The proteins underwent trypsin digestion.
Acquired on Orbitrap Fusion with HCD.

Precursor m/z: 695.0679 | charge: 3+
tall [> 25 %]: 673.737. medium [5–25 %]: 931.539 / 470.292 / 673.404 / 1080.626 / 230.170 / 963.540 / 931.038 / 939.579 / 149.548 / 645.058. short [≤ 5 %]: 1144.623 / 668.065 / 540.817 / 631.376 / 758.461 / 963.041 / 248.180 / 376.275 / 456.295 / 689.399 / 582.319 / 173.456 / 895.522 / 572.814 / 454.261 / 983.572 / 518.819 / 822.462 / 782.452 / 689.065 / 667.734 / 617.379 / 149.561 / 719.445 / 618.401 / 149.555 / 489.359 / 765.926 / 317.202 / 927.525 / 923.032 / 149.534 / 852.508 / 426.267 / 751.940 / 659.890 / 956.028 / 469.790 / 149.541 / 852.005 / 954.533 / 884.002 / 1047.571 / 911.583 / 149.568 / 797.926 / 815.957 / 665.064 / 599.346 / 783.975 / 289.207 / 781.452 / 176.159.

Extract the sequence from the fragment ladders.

From precursor m/z 695.0679 and charge 3+, the neutral mass comes to 2082.182 Da.

y ladder, read from the C-terminal end, beginning with water plus a proton (19.018):
y1 376.275: +357.257 = K(+229.16)
y2 489.359: +113.084 = L/I
y3 618.401: +129.042 = E
y5 822.462: +204.061 = possibly G + M(+15.99) (order not shown)
y7 1047.571: +225.109 = possibly P + Q (order not shown)
y8 1144.623: +97.052 = P
Between the last y ion and the whole peptide (MH+): 938.57 = a gap of unknown composition

Start at 1.007 (a proton) and follow the b series from the N-terminus:
b1 317.202: +316.195 = S with the terminal +229.16
b2 454.261: +137.059 = H
b3 582.319: +128.058 = Q
b4 939.579: +357.260 = K(+229.16)

Reading, N- to C-terminus: [TMT6plex]-SHQK[TMT6plex]P[225.109 Da][204.061 Da]ELK[TMT6plex] (unresolved stretches are given as masses). Read L as L or I.

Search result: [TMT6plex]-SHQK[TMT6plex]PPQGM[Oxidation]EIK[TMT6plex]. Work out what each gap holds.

225.109 Da is PQ, whose residues add up to 225.111.
204.061 Da is GM[Oxidation], whose residues add up to 204.057.
The peptide's calculated mass is 2082.186 Da.

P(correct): 99%
Identified fragments: 376.275 y1 +K[TMT6plex]; 489.359 y2 +I; 618.401 y3 +E; 822.462 y5 +GM[Oxidation]; 1047.571 y7 +PQ; 1144.623 y8 +P; 572.814 y8++; 884.002 y11++ +HQK[TMT6plex]; 317.202 b1 +[TMT6plex]-S; 454.261 b2 +H; 582.319 b3 +Q; 939.579 b4 +K[TMT6plex]; 470.292 b4++; 518.819 b5++ +P; 631.376 b7++ +PQ; 659.890 b8++ +G; 797.926 b10++ +M[Oxidation]E; 758.461 y5-CH4SO; 983.572 y7-CH4SO; 1080.626 y8-CH4SO; 540.817 y8-CH4SO++; 852.005 y11-CH4SO++; 289.207 a1; 426.267 a2; 911.583 a4; 673.737 precursor-CH4SO+++; 689.065 precursor-H2O+++; 689.399 precursor-NH3+++; 230.170 tag ion; 852.508 y11-CH4SO++ iso1